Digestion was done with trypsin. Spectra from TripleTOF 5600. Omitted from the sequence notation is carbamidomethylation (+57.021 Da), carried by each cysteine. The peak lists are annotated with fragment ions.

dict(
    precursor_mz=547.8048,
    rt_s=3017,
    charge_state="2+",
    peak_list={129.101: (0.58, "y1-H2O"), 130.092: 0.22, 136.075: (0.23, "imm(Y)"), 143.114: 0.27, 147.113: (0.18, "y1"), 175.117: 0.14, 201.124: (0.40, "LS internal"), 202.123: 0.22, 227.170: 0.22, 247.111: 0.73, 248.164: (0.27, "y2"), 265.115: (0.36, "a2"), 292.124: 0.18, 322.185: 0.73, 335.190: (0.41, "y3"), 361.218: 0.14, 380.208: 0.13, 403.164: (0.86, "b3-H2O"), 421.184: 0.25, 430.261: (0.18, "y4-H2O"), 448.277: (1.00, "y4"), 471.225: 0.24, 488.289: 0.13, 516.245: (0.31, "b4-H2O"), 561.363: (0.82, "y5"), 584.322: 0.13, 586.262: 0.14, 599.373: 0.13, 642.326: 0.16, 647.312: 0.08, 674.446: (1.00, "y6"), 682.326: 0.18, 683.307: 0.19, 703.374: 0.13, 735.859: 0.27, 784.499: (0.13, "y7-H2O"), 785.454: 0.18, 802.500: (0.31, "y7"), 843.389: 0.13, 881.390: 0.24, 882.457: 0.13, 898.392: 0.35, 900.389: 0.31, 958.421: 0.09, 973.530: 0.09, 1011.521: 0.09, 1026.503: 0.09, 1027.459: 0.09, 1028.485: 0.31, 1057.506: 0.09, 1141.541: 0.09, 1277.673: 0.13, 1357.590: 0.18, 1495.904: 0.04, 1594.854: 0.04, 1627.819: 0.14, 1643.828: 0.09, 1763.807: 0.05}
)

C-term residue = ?
K = lysine.

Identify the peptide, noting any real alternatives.
EYQLLLSTK
Conf.: near certain

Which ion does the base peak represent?
m/z 674.446 corresponds to y6, i.e. the last 6 residues (LLLSTK), charge 1+.